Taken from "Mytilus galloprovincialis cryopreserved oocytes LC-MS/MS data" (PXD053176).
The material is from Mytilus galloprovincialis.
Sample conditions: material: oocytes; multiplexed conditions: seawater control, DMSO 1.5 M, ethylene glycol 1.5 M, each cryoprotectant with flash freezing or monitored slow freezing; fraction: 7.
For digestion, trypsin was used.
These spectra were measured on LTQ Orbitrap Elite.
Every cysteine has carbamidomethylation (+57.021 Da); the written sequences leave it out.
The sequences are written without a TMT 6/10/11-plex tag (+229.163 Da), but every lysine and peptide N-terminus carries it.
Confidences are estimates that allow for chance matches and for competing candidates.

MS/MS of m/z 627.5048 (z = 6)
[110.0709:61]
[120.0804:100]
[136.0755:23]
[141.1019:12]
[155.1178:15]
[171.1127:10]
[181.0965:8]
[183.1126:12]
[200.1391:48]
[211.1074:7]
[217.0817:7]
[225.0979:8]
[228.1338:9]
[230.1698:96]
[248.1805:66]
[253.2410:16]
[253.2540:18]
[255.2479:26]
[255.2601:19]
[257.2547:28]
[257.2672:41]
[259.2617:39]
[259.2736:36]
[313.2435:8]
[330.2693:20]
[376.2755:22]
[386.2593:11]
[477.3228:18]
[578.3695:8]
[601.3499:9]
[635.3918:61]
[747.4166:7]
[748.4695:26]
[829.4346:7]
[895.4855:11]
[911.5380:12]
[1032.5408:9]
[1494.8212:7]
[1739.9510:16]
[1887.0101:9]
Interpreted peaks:
y1 376.2755
y2 477.3228
y3 578.3695
y4 635.3918
y5 748.4695
y6 911.5380
y12(2+) 829.4346
b12-H2O 1887.0101
int KEN 601.3499
imm H 110.0709
imm F 120.0804
imm Y 136.0755
whole tag 230.1698
Ranked matches: {"NLKENFFHSEISPTFFVESHYIGTTK": "90%"}
Elemental formula: C167[13C]12H266N37[15N]3O48; Precursor mass error: -1.7 ppm; Protein: Vitellogenin (MGAL_10B083961, A0A8B6F3S5); Position in protein: 1012-1037; Protein's organism: Mytilus galloprovincialis; Residues whose order the peaks leave open: N1-T14, F15-H20